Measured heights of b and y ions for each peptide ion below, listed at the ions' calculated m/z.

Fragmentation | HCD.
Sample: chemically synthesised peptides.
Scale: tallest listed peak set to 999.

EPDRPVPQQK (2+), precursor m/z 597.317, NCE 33
147.113(456) (y1)
275.171(217) (y2)
426.756(384) (y7^2+)
500.283(999) (y4)
532.796(756) (y9^2+)
694.352(930) (b6)
919.463(568) (b8)
1047.522(256) (b9)

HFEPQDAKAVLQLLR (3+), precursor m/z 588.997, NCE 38
175.119(245) (y1)
256.119(10) (b4^2+)
285.135(482) (b2)
288.203(69) (y2)
320.148(30) (b5^2+)
321.719(7) (y5^2+)
377.661(24) (b6^2+)
401.287(105) (y3)
413.180(15) (b7^2+)
414.177(382) (b3)
470.819(70) (y8^2+)
477.227(3) (b8^2+)
506.337(37) (y9^2+)
511.230(27) (b4)
512.746(101) (b9^2+)
529.346(271) (y4)
562.280(15) (b10^2+)
563.851(15) (y10^2+)
627.880(22) (y11^2+)
639.289(73) (b5)
642.430(589) (y5)
676.406(243) (y12^2+)
682.852(3) (b12^2+)
740.928(12) (y13^2+)
741.498(539) (y6)
754.315(210) (b6)
812.535(999) (y7)
825.353(173) (b7)
940.630(188) (y8)
953.448(13) (b8)
1011.667(94) (y9)
1024.485(3) (b9)
1123.553(3) (b10)
1126.694(108) (y10)
1254.753(25) (y11)
1351.806(32) (y12)

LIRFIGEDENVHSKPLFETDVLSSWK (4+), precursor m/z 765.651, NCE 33
147.113(789) (y1)
227.175(155) (b2)
333.192(523) (y2)
383.277(169) (b3)
420.224(474) (y3)
472.764(171) (b8^2+)
507.256(999) (y4)
530.345(50) (b4)
537.285(112) (b9^2+)
579.309(87) (b15^3+)
591.977(180) (y15^3+)
594.306(167) (b10^2+)
617.004(85) (b16^3+)
620.340(902) (y5)
643.429(292) (b5)
643.841(140) (b11^2+)
666.027(94) (b17^3+)
709.041(228) (b18^3+)
711.369(155) (y12^2+)
712.370(472) (b12^2+)
719.409(557) (y6)
742.723(141) (b19^3+)
755.886(214) (b13^2+)
781.066(784) (b20^3+)
814.088(157) (b21^3+)
818.933(87) (y14^2+)
819.934(446) (b14^2+)
829.493(283) (b7)
834.436(738) (y7)
868.460(175) (b15^2+)
887.462(341) (y15^2+)
925.002(222) (b16^2+)
935.483(903) (y8)
944.520(667) (b8)
994.018(75) (y17^2+)
998.536(157) (b17^2+)
1063.057(144) (b18^2+)
1064.526(435) (y9)
1073.563(330) (b9)
1171.095(130) (b20^2+)
1187.605(457) (b10)
1211.594(245) (y10)
1286.674(347) (b11)
1421.731(124) (y12)
1423.733(114) (b12)
1510.765(61) (b13)

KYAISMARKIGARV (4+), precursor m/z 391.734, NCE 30
118.086(30) (y1)
258.169(7) (y5^2+)
274.187(14) (y2)
290.859(8) (y8^3+)
292.166(24) (b2)
334.539(16) (y9^3+)
345.224(10) (y3)
363.203(171) (b3)
363.550(67) (y10^3+)
388.230(11) (b10^3+)
400.267(33) (y7^2+)
401.245(12) (y11^3+)
402.246(205) (y4)
424.924(15) (y12^3+)
435.785(421) (y8^2+)
476.287(59) (b4)
479.278(39) (y13^3+)
501.305(418) (y9^2+)
515.330(40) (y5)
525.300(26) (b9^2+)
544.821(999) (y10^2+)
563.319(24) (b5)
601.364(331) (y11^2+)
636.882(242) (y12^2+)
643.425(31) (y6)
921.497(15) (b8)

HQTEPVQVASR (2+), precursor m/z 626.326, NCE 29
175.119(43) (y1)
262.151(30) (y2)
266.125(642) (b2)
333.188(54) (y3)
367.172(63) (b3)
378.722(57) (y7^2+)
432.257(62) (y4)
496.215(124) (b4)
557.796(102) (y10^2+)
560.315(57) (y5)
756.436(403) (y7)
885.479(139) (y8)
986.527(999) (y9)
1114.585(213) (y10)

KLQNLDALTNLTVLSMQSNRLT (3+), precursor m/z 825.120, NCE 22
120.066(119) (y1)
233.150(268) (y2)
242.186(27) (b2)
359.696(17) (y6^2+)
370.245(57) (b3)
389.251(148) (y3)
425.216(35) (y7^2+)
448.764(46) (b8^2+)
468.732(28) (y8^2+)
484.288(33) (b4)
499.287(85) (b9^2+)
503.294(268) (y4)
525.274(155) (y9^2+)
556.309(204) (b10^2+)
574.808(80) (y10^2+)
590.326(591) (y5)
597.372(73) (b5)
612.851(662) (b11^2+)
625.332(45) (y11^2+)
663.375(727) (b12^2+)
712.399(89) (b6)
712.909(474) (b13^2+)
718.384(640) (y6)
769.451(495) (b14^2+)
783.436(122) (b7)
789.419(77) (y14^2+)
812.967(331) (b15^2+)
849.425(432) (y7)
878.487(53) (b16^2+)
896.520(209) (b8)
936.457(999) (y8)
942.517(95) (b17^2+)
986.033(84) (b18^2+)
997.568(149) (b9)
1043.054(31) (b19^2+)
1049.541(670) (y9)
1111.611(169) (b10)
1121.105(673) (b20^2+)
1148.609(208) (y10)
1177.647(107) (b21^2+)
1224.695(103) (b11)
1249.657(142) (y11)
1325.742(60) (b12)
1424.811(35) (b13)

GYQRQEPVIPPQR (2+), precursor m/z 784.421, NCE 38
175.119(506) (y1)
221.092(85) (b2)
349.151(105) (b3)
400.230(121) (y3)
430.206(95) (b7^2+)
479.741(42) (b8^2+)
497.283(999) (y4)
505.252(221) (b4)
610.367(122) (y5)
633.310(49) (b5)
762.353(299) (b6)
806.488(654) (y7)
935.531(145) (y8)
958.474(267) (b8)
1063.589(149) (y9)
1071.558(425) (b9)
1393.722(68) (b12)

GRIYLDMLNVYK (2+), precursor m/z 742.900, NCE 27
147.113(799) (y1)
310.176(999) (y2)
481.760(390) (b8^2+)
523.287(603) (y4)
588.316(415) (b10^2+)
718.388(579) (b6)
767.412(383) (y6)
849.429(430) (b7)
962.513(477) (b8)
1076.556(856) (b9)
1175.624(916) (b10)
1338.688(820) (b11)